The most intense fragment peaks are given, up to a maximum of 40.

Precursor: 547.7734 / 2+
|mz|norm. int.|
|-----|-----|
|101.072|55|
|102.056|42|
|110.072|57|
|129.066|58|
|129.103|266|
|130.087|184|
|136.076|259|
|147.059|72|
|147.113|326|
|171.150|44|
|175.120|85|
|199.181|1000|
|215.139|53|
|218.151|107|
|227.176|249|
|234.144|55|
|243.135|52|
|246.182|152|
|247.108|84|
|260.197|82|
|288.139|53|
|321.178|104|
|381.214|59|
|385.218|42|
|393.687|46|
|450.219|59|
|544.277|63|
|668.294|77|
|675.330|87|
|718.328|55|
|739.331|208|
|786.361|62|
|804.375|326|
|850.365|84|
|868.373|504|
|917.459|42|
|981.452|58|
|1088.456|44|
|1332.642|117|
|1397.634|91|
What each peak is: imm E at 102.056 | y1-H2O at 129.103 | y1-NH3 at 130.087 | y1 at 147.113 | a2 at 199.181 | internal IE-CO at 215.139 | b2 at 227.176 | y2 at 234.144 | internal IE at 243.135 | y3 at 321.178 | y4 at 450.219 | y6 at 668.294 | y7-CH4SO at 675.330 | y7 at 739.331 | y8-CH4SO at 804.375 | y8-H2O at 850.365 | y8 at 868.373 | y9-CH4SO at 917.459 | y9 at 981.452
Candidate: IIEAAM(ox)ESSK (near certain)
Modified residues: oxidation on M6
Theoretical neutral mass: 1093.5325 Da
Mass error: -0.3 ppm
Explained intensity: 69%
Cleavages seen: 8 of 9
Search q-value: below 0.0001
Stretches of unproven order: A5-M6

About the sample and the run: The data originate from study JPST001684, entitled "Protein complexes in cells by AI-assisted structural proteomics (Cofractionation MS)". Organism of origin: Bacillus subtilis subsp. subtilis str. 168. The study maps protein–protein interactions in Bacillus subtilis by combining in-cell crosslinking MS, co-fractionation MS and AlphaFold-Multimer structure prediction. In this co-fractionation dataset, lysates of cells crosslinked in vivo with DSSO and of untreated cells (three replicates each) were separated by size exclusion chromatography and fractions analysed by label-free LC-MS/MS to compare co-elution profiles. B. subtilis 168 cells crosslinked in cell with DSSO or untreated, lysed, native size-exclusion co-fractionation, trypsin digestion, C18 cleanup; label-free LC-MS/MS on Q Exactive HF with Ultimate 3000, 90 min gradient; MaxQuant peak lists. Conditions of this sample: strain: 168. Enzyme: trypsin.